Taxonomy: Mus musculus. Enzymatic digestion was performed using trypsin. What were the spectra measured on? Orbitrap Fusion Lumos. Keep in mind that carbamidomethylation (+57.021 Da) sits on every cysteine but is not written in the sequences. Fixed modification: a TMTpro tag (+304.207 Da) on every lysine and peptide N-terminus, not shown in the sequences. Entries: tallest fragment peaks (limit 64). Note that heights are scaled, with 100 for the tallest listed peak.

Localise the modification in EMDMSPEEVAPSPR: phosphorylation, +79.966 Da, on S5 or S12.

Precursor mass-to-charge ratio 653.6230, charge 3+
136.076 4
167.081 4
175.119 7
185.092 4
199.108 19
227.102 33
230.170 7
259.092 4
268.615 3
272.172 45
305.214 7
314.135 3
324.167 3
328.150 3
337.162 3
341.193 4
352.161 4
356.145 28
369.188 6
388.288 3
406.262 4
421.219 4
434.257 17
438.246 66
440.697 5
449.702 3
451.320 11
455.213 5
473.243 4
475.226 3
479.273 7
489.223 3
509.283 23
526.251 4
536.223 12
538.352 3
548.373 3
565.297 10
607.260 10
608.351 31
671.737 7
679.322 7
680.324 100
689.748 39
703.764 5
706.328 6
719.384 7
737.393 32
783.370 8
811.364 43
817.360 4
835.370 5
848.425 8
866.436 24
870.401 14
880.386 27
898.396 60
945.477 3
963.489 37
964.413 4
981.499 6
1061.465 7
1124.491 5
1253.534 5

With the modification at S12, the peptide reads EMDMSPEEVAPS(+79.97)PR. Agreement with y4 at 536.223, y5 at 607.260 and b5 at 898.396 is found for S12 but not for S5.

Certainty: 99%
What each peak is:
175.119 y1 +R
272.172 y2 +P
536.223 y4 +PS(+79.97)
268.615 y4(2+)
607.260 y5 +A
706.328 y6 +V
835.370 y7 +E
964.413 y8 +E
1061.465 y9 +P
434.257 b1 +E
565.297 b2 +M
680.324 b3 +D
811.364 b4 +M
898.396 b5 +S
1124.491 b7 +PE
1253.534 b8 +E
341.193 y3-98
438.246 y4-98
509.283 y5-98
608.351 y6-98
737.393 y7-98
817.360 y7-18
866.436 y8-98
963.489 y9-98
880.386 b5-18
406.262 a1
783.370 a4
870.401 a5
167.081 int(SP-18)
185.092 int(SP)
199.108 int(PE-28)
227.102 int(PE)
259.092 int(EE)
314.135 int(SPE)
356.145 int(PEE)
455.213 int(PEEV)
526.251 int(PEEVA)
305.214 cleaved tag